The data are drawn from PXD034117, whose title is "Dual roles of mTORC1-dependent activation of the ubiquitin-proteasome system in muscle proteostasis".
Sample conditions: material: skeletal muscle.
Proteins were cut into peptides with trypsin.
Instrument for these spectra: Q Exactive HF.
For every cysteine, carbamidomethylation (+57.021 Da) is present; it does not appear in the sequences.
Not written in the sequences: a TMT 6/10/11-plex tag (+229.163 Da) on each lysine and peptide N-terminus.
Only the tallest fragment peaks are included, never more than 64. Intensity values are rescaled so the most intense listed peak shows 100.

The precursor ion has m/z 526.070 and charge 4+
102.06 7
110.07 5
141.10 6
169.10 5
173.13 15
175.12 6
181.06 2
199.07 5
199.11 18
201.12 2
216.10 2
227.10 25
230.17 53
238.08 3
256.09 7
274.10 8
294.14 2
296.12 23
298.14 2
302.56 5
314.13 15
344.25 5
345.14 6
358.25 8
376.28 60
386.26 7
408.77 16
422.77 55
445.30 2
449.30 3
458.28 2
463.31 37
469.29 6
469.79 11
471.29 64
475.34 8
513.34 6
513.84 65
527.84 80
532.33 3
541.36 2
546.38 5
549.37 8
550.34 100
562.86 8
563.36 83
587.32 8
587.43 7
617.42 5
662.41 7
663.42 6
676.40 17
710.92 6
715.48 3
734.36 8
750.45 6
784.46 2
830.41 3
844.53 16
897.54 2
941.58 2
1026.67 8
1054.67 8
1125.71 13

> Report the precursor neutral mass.
By the relation M = (m/z − 1.00728) × 4, M is 2100.251 Da.

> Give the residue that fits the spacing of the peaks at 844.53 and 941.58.
Gap: 97.05 | Match: proline (P) | Residue mass: 97.05

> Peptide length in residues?
13 amino acid residues.

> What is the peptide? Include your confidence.
KQEPIAPESISSK - 99%

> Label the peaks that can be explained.
102.06 (Imm-E), 141.10 (internal AP-CO), 169.10 (internal AP), 173.13 (internal SI-CO), 199.11 (internal EP-CO), 201.12 (internal SI), 227.10 (internal EP), 230.17 (cleaved tag), 296.12 (internal PES-H2O), 298.14 (internal APE), 314.13 (internal PES), 358.25 (b2 2+), 376.28 (y1), 422.77 (b3 2+), 445.30 (y2-H2O), 463.31 (y2), 471.29 (b4 2+), 527.84 (b5 2+), 532.33 (y3-H2O), 550.34 (y3), 563.36 (b6 2+), 587.43 (b1), 663.42 (y4), 676.40 (b8 2+), 710.92 (b9-H2O 2+), 715.48 (b2), 750.45 (y5), 844.53 (b3), 941.58 (b4), 1026.67 (a5), 1054.67 (b5), 1125.71 (b6)

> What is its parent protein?
Titin (Ttn, A2ASS6), residues 34628 to 34640.